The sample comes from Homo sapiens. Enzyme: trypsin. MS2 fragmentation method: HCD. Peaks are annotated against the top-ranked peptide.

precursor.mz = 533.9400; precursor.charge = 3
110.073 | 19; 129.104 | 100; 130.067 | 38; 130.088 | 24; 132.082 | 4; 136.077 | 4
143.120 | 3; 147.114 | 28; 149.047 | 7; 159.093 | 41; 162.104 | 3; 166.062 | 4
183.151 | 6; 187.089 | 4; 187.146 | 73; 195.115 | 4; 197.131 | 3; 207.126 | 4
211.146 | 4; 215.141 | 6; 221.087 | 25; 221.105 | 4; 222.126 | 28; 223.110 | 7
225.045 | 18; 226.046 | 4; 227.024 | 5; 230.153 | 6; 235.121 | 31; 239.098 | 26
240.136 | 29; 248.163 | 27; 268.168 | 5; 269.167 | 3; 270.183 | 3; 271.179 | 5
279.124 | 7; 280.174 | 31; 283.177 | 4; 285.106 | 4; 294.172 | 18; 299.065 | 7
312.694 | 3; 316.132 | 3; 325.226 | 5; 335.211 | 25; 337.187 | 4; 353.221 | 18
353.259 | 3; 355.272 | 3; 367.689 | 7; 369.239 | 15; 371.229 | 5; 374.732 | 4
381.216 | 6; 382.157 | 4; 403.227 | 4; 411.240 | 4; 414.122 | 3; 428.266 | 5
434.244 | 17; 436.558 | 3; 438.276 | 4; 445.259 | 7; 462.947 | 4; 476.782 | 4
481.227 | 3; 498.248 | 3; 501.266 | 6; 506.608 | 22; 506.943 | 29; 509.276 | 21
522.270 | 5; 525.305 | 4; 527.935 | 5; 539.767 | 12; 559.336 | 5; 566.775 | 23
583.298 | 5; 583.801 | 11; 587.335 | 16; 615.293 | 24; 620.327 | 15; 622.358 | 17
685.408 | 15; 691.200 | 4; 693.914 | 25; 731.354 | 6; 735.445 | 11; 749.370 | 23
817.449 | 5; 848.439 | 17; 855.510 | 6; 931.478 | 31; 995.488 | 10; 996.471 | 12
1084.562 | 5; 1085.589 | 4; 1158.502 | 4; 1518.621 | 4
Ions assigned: 110.073 is imm H | 129.104 is y1-H2O | 130.088 is y1-NH3 | 147.114 is y1 | 159.093 is imm W | 230.153 is a2 | 240.136 is b2-H2O | 248.163 is y2 | 294.172 is b5-H2O++ | 353.221 is b3-H2O | 367.689 is b6-H2O++ | 371.229 is b3 | 382.157 is PHM(ox) internal | 434.244 is y3 | 481.227 is PHM(ox)V internal | 527.935 is p-H2O+++ | 566.775 is y8++ | 583.298 is y9-CH4SO++ | 587.335 is b5-H2O | 615.293 is y9++ | 620.327 is y4 | 731.354 is y5-H2O | 749.370 is y5 | 848.439 is y6 | 931.478 is y7-CH4SO
Best candidate: EKLPHM(ox)VEWWTK (firm)
PTMs: oxidation on M6 | Elemental formula: C75H110N18O19S | Calculated mass: 1598.7915 Da | Matched intensity: 41%